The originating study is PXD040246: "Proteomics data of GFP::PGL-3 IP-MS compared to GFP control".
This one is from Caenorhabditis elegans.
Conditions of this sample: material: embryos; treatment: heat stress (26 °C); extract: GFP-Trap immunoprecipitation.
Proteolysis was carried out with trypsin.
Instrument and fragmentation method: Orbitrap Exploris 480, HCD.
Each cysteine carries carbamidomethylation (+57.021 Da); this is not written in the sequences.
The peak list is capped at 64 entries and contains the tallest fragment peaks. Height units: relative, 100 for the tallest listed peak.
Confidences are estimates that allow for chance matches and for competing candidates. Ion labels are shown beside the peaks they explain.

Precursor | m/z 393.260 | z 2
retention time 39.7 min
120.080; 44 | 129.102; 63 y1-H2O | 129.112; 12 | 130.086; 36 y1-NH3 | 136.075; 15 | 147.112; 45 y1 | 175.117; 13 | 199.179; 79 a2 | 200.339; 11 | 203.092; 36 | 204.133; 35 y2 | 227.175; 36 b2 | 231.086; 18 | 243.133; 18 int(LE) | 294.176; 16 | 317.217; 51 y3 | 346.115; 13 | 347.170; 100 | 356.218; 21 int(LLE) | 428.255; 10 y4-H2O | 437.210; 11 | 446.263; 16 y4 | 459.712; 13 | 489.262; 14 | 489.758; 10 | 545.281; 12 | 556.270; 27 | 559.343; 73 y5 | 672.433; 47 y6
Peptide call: ILLEIGK
Estimated probability: 0.99
Calculated mass: 784.5058 Da | Share of listed intensity explained: 59% | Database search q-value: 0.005